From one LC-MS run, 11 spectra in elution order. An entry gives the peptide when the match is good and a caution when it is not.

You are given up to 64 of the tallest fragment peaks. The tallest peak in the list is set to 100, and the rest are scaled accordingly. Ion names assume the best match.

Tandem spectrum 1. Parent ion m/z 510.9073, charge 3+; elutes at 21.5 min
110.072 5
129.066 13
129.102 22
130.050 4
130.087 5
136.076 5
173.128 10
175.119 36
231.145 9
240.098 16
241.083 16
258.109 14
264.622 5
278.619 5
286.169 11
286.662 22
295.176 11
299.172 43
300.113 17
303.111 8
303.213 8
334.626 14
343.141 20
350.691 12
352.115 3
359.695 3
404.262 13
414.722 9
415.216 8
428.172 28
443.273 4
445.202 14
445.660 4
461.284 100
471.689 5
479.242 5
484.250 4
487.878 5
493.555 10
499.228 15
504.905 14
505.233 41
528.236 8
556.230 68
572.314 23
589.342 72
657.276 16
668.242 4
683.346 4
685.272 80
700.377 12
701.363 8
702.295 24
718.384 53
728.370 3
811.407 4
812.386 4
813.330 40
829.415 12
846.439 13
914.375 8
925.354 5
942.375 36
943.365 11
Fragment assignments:
175.12  y1
231.15  y4++
240.10  int. QE-H2O
258.11  int. QE
278.62  b4++
286.17  y5-H2O++
286.66  y5-NH3++
295.18  y5++
300.11  b2
303.21  y2
334.63  b5-NH3++
343.14  b5++
350.69  y6-H2O++
359.70  y6++
404.26  y3
414.72  y7-H2O++
415.22  y7-NH3++
428.17  b3
443.27  y4-H2O
461.28  y4
471.69  b7++
479.24  y8-H2O++
504.91  prec-H2O+++
505.23  prec-NH3+++
528.24  a4
556.23  b4
572.31  y5-NH3
589.34  y5
657.28  a5
668.24  b5-NH3
685.27  b5
700.38  y6-H2O
701.36  y6-NH3
718.38  y6
813.33  b6
829.42  y7-NH3
846.44  y7
914.38  a7
925.35  b7-NH3
942.38  b7
Best hit: C(+39.99)RQQEQEQGTKR (75%)

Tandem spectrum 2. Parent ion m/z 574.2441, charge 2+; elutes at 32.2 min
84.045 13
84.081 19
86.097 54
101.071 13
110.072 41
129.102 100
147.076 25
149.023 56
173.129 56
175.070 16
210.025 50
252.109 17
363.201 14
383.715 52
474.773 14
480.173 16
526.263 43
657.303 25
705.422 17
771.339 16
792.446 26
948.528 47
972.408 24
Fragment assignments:
147.08  a2
175.07  b2
363.20  y3
526.26  y4
657.30  y5
771.34  y6
972.41  y8
Best hit: SSSNNMYSTR with an M+1 precursor (90%)
Molecular formula: C44H71N15O19S

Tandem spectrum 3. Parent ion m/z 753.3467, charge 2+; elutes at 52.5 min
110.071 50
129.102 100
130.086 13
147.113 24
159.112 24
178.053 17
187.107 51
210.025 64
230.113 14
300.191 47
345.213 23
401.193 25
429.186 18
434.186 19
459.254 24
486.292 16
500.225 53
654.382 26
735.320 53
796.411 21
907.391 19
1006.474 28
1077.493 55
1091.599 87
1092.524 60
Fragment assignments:
110.07  Imm-H
129.10  y1-H2O
130.09  y1-NH3
147.11  y1
187.11  y2-NH3
401.19  a4
429.19  b4
434.19  y4
500.23  b5
735.32  y7
907.39  y9
1006.47  y10
1077.49  y11
Best hit: AGYHAVTASVDDN(+0.98)GK (80%)

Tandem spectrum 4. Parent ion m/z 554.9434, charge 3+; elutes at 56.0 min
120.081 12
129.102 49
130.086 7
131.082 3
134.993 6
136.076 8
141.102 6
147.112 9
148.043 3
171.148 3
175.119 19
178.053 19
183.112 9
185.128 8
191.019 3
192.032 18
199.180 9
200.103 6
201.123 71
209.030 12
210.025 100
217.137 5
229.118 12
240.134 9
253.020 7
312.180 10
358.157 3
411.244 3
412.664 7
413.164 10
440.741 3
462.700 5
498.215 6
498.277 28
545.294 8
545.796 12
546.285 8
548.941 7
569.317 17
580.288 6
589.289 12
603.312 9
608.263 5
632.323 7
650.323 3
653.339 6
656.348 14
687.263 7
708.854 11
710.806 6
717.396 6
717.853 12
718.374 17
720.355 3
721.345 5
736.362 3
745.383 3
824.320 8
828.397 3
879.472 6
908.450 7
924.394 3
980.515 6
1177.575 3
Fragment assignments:
175.12  y1
201.12  a2
229.12  b2
312.18  y2
358.16  b3
411.24  y3
498.28  y4
548.94  prec-H2O+++
569.32  y5
580.29  y11-H2O++
589.29  y11++
653.34  y12++
656.35  y6
708.85  y13-H2O++
717.85  y13++
736.36  b6
828.40  y8
1177.58  y11
Best hit: DIEKPH(+15.99)VGDSASVHR (45%); or DIEKP(+15.99)HVGDSASVHR (30%)
The site of the modification is ambiguous.

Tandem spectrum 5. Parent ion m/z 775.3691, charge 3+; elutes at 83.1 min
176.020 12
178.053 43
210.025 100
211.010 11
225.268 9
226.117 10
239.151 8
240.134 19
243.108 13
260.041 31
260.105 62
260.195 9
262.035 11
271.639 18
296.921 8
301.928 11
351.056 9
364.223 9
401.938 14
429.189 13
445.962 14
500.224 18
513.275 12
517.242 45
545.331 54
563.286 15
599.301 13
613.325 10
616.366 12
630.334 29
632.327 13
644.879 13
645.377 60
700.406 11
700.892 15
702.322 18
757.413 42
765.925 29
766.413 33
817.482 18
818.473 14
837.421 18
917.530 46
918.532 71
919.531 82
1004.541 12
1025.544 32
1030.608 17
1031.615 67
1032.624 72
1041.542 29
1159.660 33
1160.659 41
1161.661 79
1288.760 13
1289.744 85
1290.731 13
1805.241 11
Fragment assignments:
243.11  y2
429.19  b4
500.22  b5
599.30  b6
837.42  y8
Best hit: AGYHAVTASVDDN(+0.98)GKIGTHSVHS (60%)

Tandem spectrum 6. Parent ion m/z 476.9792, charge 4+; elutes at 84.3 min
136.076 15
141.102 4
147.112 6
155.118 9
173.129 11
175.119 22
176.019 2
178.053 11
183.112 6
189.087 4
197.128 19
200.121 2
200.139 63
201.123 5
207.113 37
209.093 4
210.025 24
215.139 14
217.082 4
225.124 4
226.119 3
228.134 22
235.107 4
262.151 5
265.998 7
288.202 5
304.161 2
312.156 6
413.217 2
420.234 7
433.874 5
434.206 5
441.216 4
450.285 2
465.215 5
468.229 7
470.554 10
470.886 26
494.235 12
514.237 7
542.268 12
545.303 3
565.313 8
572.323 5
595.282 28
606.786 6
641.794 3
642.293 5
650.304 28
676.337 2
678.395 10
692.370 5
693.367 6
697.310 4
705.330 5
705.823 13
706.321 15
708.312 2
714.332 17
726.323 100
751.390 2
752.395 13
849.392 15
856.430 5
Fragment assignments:
175.12  y1
215.14  a2
225.12  b2-H2O
304.16  y2
312.16  b3-H2O
420.23  y6++
433.87  y10+++
434.21  y10+++ M+1
441.22  y3
542.27  y8++
606.79  y9++
641.79  y10-NH3++
642.29  y10-NH3++ M+1
650.30  y10++
705.33  y11-H2O++
705.82  y11-NH3++
706.32  y11-NH3++ M+1
714.33  y11++
Best hit: ELSFQSEEDRKNHER with an M+1 precursor (99%)
Molecular formula: C78H122N26O30

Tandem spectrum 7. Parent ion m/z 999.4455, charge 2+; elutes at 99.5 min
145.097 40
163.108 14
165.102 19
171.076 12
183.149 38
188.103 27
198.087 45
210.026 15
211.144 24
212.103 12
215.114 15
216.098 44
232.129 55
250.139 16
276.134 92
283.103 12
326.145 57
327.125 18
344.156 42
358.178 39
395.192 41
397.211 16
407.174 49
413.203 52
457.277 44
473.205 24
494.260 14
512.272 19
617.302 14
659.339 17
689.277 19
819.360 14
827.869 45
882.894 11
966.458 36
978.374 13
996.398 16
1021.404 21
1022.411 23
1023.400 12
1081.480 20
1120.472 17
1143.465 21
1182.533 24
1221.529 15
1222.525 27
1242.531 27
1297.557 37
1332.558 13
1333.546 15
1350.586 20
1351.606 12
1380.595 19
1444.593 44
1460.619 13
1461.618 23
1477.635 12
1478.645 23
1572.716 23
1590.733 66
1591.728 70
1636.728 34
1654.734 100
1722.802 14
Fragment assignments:
276.13  b2
407.17  b3
457.28  y4
617.30  y5
1021.40  y8
1022.41  y8 M+1
1120.47  y9
1221.53  y10
1222.53  y10 M+1
1332.56  y11-NH3
1380.60  b11
1460.62  y12-NH3
1461.62  y12-NH3 M+1
1477.64  y12
1478.65  y12 M+1
1572.72  y13-H2O
1590.73  y13
1591.73  y13 M+1
Best hit: FQMIQQTVC(+57.02)DEC(+57.02)PNVK with an M+1 precursor (55%); or FQMIQQ(+0.98)TVC(+57.02)DEC(+57.02)PNVK (30%)
The 1 Da shift has two readings: isotope or deamidation.

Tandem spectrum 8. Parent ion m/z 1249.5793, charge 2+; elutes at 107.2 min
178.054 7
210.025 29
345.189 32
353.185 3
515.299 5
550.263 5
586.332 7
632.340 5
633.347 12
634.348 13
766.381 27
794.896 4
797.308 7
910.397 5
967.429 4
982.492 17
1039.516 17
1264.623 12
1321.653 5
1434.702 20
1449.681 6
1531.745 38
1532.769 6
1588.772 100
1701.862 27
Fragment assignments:
345.19  y3
515.30  y5
550.26  int. PP(+15.99)GPQG
586.33  y6
766.38  y16++
794.90  y17++
797.31  b8
910.40  b9
967.43  b10
982.49  y10
1039.52  y11
1264.62  y13
1321.65  y14
1434.70  y15
1531.75  y16
1588.77  y17
1701.86  y18
Best hit: GEAGDYGFIGPP(+15.99)GPQGPP(+15.99)GEAGLP(+15.99)GR (35%)

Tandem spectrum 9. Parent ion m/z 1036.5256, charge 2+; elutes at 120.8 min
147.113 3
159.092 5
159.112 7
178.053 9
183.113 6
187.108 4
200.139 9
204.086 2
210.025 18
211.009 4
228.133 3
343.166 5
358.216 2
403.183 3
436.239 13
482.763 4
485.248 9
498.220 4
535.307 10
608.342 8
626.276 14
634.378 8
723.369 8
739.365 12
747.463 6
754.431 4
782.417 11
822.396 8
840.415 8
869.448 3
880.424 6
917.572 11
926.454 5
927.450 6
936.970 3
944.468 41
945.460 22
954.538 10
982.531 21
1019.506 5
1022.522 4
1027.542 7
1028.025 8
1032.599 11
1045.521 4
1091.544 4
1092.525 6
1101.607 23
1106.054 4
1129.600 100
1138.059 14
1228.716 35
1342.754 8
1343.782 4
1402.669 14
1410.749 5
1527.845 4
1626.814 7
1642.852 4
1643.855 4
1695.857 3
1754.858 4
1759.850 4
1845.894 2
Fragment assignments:
147.11  y1
200.14  a2
228.13  b2
343.17  b3
436.24  y4
535.31  y5
634.38  y6
747.46  y7
917.57  y9
1027.54  prec-H2O++
1028.03  prec-NH3++
1032.60  y10
1228.72  y12
1342.75  y13
1527.85  y15
1642.85  y16
1643.86  y16 M+1
Best hit: QVDSN(+0.98)GQNPVDGLIVVSTTK (98%)
Molecular formula: C87H146N24O34
Mass error: -3.2 ppm

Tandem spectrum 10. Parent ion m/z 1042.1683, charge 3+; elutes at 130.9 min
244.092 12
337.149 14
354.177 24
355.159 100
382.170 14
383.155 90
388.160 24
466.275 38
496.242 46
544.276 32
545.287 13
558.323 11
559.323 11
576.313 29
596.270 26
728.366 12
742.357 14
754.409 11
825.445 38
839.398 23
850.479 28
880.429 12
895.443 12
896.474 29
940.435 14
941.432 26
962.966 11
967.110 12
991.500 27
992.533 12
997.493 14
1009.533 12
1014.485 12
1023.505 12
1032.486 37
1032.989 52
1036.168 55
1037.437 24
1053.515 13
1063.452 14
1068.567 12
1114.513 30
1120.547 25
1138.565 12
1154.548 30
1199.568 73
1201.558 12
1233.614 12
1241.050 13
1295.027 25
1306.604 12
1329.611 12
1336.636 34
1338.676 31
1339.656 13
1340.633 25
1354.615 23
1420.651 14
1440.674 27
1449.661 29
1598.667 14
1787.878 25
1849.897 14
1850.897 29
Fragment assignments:
466.28  y3
742.36  y12++
896.47  y7
962.97  b16++
991.50  b17++
1023.51  b9-NH3
1036.17  prec-NH3+++
1114.51  b19++
1120.55  y18++
1199.57  y10
1329.61  b23++
1336.64  y11
1340.63  y22-NH3++
1440.67  y24-NH3++
1787.88  b15
Best hit: LIAEDVQDRNVLC(+57.02)NFHGMDLTTDKYR with an M+1 precursor (85%)
Molecular formula: C133H211N39O44S2

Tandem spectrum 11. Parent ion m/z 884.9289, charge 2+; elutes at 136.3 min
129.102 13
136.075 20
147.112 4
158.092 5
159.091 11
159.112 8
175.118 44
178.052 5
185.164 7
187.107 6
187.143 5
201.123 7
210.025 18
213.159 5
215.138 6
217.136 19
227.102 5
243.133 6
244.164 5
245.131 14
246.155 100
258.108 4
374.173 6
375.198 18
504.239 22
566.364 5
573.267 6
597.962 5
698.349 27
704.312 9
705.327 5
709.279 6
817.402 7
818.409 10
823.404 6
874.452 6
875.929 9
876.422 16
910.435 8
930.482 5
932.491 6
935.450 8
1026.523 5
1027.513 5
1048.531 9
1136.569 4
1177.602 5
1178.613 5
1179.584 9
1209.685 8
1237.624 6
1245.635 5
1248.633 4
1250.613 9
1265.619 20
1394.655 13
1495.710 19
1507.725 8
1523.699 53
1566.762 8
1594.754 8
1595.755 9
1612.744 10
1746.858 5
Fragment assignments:
158.09  y1-NH3
175.12  y1
215.14  int. LE-CO
217.14  a2
243.13  int. LE
245.13  b2
246.16  y2
258.11  int. EQ
374.17  b3
375.20  y3
504.24  y4
573.27  b5
698.35  y12++
704.31  b6
709.28  y6-NH3
817.40  b7
875.93  prec-H2O++
876.42  prec-NH3++
930.48  b8
935.45  y8-NH3
1026.52  b9-NH3
1048.53  y9-NH3
1237.62  a11
1250.61  y11-NH3
1265.62  b11
1394.66  b12
1495.71  a13
1507.73  y13-NH3
1523.70  b13
1594.75  b14
1595.76  b14 M+1
Best hit: MLEQAMILLAEEEAR and a sodium ion in place of a proton (+21.982 Da), position not fixed by the fragments (90%)

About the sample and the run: Organism(s): Drosophila melanogaster. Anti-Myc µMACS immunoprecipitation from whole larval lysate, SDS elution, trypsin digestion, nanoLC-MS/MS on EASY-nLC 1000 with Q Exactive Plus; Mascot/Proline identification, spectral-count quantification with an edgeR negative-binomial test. Peptides were generated by digestion with trypsin.